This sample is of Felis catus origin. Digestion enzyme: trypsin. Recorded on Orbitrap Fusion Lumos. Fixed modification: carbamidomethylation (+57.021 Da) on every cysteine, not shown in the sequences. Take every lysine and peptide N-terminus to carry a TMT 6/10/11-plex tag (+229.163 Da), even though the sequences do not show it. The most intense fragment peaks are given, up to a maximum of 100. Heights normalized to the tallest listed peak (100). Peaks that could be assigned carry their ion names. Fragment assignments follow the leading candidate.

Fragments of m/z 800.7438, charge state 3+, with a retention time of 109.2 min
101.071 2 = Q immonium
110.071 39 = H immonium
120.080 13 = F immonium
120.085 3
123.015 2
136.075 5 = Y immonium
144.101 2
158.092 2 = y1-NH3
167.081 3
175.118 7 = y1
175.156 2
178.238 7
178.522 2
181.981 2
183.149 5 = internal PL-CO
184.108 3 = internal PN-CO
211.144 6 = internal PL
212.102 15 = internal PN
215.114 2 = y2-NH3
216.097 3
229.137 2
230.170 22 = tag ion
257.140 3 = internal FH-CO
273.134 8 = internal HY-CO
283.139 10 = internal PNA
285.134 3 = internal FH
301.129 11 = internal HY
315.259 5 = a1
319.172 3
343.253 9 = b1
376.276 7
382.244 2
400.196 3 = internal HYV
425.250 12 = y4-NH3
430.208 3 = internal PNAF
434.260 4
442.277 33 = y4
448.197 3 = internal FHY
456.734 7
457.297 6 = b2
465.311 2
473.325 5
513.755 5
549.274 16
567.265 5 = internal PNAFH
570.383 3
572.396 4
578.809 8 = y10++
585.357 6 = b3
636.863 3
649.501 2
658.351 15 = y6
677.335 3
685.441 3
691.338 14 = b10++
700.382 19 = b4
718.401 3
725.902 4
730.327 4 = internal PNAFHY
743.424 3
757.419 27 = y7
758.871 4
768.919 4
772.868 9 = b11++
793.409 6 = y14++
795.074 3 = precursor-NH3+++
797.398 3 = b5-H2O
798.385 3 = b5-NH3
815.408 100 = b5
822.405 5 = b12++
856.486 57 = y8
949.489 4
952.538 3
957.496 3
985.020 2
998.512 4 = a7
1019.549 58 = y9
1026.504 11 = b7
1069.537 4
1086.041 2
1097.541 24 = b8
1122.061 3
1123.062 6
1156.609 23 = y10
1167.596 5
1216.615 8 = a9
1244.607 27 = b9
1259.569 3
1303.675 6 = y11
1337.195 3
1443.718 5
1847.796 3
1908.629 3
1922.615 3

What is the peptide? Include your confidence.
- LNQDDPNAFHYVVSEPLGR [firm]

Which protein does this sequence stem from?
Deoxyribonuclease (A0ABI7WSF3), residues 77 to 95.

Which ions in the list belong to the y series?
y1, y4, y6, y7, y8, y9, y10, y11 and y14.

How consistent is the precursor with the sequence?
The theoretical m/z is 800.7430, which gives an error of +1.0 ppm.

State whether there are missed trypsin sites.
Zero missed sites.